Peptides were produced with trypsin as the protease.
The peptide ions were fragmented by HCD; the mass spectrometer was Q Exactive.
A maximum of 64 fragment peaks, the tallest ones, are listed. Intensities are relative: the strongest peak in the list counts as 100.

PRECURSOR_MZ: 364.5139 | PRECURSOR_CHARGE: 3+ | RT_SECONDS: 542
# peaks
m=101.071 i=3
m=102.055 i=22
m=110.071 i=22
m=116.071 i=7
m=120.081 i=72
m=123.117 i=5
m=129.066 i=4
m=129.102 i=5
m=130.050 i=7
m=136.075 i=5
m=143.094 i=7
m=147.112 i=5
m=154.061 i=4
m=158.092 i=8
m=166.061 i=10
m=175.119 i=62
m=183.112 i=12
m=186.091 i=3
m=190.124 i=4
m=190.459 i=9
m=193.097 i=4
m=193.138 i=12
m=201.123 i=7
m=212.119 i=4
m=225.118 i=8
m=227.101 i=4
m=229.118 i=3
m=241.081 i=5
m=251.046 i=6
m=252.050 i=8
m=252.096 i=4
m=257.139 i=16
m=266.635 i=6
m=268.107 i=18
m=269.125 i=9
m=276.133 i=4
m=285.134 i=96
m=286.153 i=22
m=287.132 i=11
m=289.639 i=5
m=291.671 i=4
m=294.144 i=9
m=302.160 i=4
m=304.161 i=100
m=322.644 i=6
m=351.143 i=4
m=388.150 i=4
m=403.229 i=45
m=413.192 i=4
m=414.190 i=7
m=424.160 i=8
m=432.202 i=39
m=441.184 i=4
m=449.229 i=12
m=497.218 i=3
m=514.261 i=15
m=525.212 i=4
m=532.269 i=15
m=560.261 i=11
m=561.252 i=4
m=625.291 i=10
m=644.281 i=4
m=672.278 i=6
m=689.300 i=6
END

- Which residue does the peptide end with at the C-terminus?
  Arginine, symbol R.

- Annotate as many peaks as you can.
  175.12 is y1 +R, 304.16 is y2 +E, 403.23 is y3 +V, 532.27 is y4 +E, 285.13 is b2 +FH, 432.20 is b3 +F, 560.26 is b4 +Q, 689.30 is b5 +E, 158.09 is y1-NH3, 286.15 is y2-H2O, 287.13 is y2-NH3, 514.26 is y4-H2O, 414.19 is b3-H2O, 672.28 is b5-NH3, 257.14 is a2, 201.12 is EV-CO internal, 229.12 is EV internal, 276.13 is FQ internal, 413.19 is HFQ internal, 101.07 is Imm-Q, 102.06 is Imm-E, 110.07 is Imm-H, 120.08 is Imm-F

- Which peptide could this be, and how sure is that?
  - FHFQEVER (99%)

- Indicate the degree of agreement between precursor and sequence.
  From the calculated m/z, 364.5138, an error of +0.3 ppm follows.

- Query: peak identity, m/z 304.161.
  The identity of the m/z 304.161 peak is y2: the last 2 residues (ER), charge 1+.

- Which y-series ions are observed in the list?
  y1, y2, y3 and y4.